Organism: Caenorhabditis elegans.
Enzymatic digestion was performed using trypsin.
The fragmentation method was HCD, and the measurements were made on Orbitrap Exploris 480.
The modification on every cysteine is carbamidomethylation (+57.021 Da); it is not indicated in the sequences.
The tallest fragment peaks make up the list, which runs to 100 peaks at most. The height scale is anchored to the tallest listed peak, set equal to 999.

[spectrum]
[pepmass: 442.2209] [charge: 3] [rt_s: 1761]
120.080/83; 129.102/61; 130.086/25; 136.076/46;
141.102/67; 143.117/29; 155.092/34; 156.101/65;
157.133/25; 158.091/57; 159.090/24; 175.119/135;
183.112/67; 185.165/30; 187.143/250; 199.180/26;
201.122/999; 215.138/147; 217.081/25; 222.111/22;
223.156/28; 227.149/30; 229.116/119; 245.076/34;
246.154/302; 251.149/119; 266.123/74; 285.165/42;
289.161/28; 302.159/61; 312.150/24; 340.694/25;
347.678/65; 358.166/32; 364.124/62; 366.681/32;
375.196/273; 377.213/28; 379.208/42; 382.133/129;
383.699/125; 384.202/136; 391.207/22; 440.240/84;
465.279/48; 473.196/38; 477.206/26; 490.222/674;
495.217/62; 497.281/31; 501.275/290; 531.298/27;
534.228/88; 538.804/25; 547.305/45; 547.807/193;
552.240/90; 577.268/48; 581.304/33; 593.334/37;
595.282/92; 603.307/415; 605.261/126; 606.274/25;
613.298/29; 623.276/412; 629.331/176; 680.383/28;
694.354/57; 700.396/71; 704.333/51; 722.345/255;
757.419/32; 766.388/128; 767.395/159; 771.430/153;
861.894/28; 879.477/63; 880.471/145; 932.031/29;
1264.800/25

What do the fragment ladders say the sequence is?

Converting the precursor at m/z 442.2209 (3+) to neutral mass gives 1323.641 Da.

y ions read from the C-terminal end; the starting point is water plus a proton (19.018):
y1 175.119: +156.101 = R
y2 246.154: +71.035 = A
y3 375.196: +129.042 = E
y4 490.222: +115.026 = D
y5 603.307: +113.085 = L/I
From: last y ion; to: whole peptide (MH+); difference: 721.34 = an unresolved gap

Starting from a proton (1.007), the b series reads from the N-terminus:
b2 245.076: +244.069 = a gap that may be D + E, or M(+15.99) + P (this step gives no order)
b3 382.133: +137.057 = H
b4 495.217: +113.084 = L/I
b5 552.240: +57.023 = G
b6 623.276: +71.036 = A
b7 722.345: +99.069 = V

That gives [244.069]HLGAVLDEAR; these steps do not settle the rest. L = Leu or Ile.

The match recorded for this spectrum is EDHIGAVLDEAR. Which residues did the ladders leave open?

Gap 244.069 -> ED (244.070)
Its calculated mass is 1323.642 Da, and the precursor gives 1323.641.

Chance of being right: 99%
Fragment ions: 158.091 (y1-NH3), 175.119 (y1), 217.081 (a2), 245.076 (b2), 246.154 (y2), 302.159 (y5++), 358.166 (y3-NH3), 364.124 (b3-H2O), 375.196 (y3), 379.208 (int. HIGA), 382.133 (b3), 473.196 (y4-NH3), 477.206 (b4-H2O), 490.222 (y4), 495.217 (b4), 534.228 (b5-H2O), 552.240 (b5), 595.282 (a6), 603.307 (y5), 605.261 (b6-H2O), 623.276 (b6), 704.333 (b7-H2O), 722.345 (b7)